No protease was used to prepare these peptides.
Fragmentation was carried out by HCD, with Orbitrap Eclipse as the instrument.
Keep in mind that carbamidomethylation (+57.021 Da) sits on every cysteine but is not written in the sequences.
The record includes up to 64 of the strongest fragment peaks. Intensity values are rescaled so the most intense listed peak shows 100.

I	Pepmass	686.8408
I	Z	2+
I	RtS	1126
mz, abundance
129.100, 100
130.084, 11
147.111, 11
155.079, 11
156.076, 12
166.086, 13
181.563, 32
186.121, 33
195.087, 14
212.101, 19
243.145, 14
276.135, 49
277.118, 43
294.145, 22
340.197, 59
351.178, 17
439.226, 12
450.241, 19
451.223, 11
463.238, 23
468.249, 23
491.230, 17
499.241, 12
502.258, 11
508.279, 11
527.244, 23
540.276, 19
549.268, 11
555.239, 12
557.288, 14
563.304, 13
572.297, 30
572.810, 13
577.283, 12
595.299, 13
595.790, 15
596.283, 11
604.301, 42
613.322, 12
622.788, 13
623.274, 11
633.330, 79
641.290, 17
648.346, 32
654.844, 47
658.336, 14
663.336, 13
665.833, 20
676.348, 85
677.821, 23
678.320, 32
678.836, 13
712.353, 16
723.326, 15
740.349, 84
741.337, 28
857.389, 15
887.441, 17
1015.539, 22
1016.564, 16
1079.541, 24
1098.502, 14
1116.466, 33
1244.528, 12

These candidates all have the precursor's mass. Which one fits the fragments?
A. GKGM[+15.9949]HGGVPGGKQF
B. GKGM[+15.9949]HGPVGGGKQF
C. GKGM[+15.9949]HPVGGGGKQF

Best fit: A

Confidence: 99%
Fragment assignments:
* 166.086 = y1
* 186.121 = b2
* 212.101 = internal PGG
* 243.145 = b3
* 276.135 = y2-H2O
* 277.118 = y2-NH3
* 294.145 = y2
* 340.197 = internal PGGK
* 351.178 = internal HGGV
* 463.238 = b5-CH4SO
* 499.241 = a5
* 527.244 = b5
* 540.276 = b12(2+)
* 577.283 = b7-CH4SO
* 595.299 = b13-H2O(2+)
* 595.790 = b13-NH3(2+)
* 604.301 = b13(2+)
* 623.274 = b7-H2O
* 633.330 = y6
* 641.290 = b7
* 654.844 = prec-CH4SO(2+)
* 658.336 = y13(2+)
* 676.348 = b8-CH4SO
* 678.320 = prec-NH3(2+)
* 712.353 = a8
* 723.326 = b8-NH3
* 740.349 = b8
* 1015.539 = b12-CH4SO
* 1079.541 = b12